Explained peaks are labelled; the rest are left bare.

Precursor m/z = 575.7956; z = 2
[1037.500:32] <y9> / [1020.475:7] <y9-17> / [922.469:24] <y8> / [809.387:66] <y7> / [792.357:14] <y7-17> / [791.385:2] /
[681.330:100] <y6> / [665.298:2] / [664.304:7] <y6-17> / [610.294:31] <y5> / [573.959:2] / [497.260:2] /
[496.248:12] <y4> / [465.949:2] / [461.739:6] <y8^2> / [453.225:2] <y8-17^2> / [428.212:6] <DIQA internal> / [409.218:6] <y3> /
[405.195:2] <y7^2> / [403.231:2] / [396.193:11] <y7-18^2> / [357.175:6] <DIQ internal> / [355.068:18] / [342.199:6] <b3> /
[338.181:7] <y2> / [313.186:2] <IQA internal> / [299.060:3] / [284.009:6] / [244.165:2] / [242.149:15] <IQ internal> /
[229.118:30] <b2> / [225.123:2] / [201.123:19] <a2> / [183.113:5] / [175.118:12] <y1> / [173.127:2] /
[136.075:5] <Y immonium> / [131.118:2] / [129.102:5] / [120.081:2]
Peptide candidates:
1. IDIQANSAYR | 99%
Modifications: none; Monoisotopic mass: 1149.5778 Da; Precursor mass error: -1.0 ppm; Explained intensity: 88%; Bonds covered: 9 of 9; Protein match: E3 ubiquitin-protein ligase MGRN1 (MGRN1, O60291); Residues: 15-24; Organism: Homo sapiens; Observed mass: 1149.577 Da

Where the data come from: The material is from Homo sapiens. Frag. method: HCD.